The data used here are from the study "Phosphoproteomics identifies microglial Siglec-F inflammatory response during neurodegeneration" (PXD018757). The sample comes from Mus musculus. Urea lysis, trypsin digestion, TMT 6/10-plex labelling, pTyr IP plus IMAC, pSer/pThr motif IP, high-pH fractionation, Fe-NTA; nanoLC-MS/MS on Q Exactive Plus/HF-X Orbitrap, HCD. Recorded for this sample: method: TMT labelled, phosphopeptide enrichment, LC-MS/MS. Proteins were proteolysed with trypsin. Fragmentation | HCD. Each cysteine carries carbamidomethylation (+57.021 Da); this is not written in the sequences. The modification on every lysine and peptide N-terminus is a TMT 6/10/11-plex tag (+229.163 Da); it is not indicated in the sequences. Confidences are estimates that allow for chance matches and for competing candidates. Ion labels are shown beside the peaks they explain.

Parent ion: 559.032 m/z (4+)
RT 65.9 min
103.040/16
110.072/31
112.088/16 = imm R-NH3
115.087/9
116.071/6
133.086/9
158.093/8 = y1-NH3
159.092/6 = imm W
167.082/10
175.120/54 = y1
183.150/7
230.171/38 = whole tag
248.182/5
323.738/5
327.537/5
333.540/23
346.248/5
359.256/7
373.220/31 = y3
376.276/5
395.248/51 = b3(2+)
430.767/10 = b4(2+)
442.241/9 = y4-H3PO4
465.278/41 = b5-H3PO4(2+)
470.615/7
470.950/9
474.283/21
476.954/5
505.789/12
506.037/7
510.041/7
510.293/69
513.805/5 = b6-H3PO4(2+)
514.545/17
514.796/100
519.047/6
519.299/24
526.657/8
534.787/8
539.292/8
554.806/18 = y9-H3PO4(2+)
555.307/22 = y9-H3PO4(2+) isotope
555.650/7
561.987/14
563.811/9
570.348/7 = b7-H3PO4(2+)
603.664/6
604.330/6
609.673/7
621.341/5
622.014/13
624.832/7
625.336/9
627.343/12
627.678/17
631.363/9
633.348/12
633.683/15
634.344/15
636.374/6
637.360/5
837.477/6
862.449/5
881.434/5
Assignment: SKDAS(ph)PINRWS(ph)PTR
Conf.: near certain
PTMs: phosphorylation on S5 and phosphorylation on S11; Monoisotopic mass: 2232.0859 Da; Explained intensity: 33%; Bond coverage: 4 of 13; Order not shown by the fragments: S1-D3, S5-S11, P12-T13